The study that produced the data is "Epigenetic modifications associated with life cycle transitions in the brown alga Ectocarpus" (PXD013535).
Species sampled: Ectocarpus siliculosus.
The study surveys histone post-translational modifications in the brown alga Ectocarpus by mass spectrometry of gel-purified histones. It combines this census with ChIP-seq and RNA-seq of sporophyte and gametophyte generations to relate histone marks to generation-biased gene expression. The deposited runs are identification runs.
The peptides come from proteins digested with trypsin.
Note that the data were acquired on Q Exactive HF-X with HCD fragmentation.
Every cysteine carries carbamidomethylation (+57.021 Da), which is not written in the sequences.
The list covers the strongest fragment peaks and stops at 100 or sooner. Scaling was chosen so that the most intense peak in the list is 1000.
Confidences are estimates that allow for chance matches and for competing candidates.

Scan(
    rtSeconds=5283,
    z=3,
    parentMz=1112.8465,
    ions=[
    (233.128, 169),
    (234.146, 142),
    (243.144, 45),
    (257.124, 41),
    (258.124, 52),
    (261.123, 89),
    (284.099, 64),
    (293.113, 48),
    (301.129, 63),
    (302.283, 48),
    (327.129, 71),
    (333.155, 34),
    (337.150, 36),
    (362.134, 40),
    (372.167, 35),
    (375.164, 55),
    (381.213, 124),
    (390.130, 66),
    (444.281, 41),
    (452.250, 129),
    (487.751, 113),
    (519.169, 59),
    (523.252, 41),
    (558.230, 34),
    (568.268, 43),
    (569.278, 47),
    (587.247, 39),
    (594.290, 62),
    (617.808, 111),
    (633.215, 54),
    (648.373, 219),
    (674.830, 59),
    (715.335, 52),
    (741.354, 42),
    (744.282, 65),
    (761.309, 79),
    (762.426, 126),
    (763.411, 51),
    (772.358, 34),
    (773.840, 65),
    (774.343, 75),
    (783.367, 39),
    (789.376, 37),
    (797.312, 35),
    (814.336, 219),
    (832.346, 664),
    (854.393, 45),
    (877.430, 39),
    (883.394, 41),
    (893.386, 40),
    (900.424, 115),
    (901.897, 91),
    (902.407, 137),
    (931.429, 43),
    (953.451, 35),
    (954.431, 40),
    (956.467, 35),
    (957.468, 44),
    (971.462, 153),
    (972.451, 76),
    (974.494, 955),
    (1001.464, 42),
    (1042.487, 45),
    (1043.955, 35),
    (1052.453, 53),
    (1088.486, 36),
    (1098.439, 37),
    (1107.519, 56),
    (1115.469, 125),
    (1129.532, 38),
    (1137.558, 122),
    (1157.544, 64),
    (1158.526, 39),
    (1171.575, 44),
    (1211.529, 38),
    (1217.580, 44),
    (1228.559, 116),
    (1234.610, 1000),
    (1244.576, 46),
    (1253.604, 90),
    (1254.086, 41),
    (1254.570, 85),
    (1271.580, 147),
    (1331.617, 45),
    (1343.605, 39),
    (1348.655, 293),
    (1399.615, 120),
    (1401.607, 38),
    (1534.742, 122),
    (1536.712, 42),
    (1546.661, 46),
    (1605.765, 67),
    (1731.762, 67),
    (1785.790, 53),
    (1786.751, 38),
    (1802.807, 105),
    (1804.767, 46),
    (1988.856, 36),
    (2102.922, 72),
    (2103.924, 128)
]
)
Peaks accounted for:
ion	m/z
internal-PY-CO	233.13
y2	234.15
internal-NK	243.14
internal-GQA	257.12
internal-AW	258.12
internal-PY	261.12
internal-YE	293.11
internal-WN	301.13
internal-PDN	327.13
internal-FGQ	333.16
a3	362.13
internal-AWN	372.17
internal-NPY	375.16
y3	381.21
b3	390.13
y4	452.25
y9++	487.75
b4	519.17
internal-PDNPV	523.25
b10++	558.23
internal-PGELGN	568.27
y10++	569.28
internal-PYPDN	587.25
internal-PDNPVA	594.29
y11++	617.81
b5	633.22
y6	648.37
y12++	674.83
b6-NH3	744.28
b6	761.31
b14++	773.84
b14++ iso1	774.34
b7-H2O	814.34
b7	832.35
y8	877.43
b17-NH3++	893.39
b17++	901.90
y9-NH3	957.47
y9	974.49
b10-NH3	1098.44
b10	1115.47
y10	1137.56
b11-NH3	1211.53
y11-NH3	1217.58
b11	1228.56
y11	1234.61
y23-NH3++	1244.58
y12-NH3	1331.62
y12	1348.66
b13	1399.62
y13	1534.74
b14	1546.66
y14	1605.77
b16	1731.76
b17-NH3	1785.79
b17	1802.81
b18	1988.86
b19	2102.92
b19 iso1	2103.92
Candidates:
- [Gln->pyro-Glu]-QDYENKAPGELGNFGQAWNPYPDNPVAFSK (very strong)
Molecular formula: C152H210N38O48; Precursor mass error: +0.5 ppm; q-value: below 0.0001; From protein: Light harvesting complex protein (LHCP29, D7FPU8); Residues: 138-167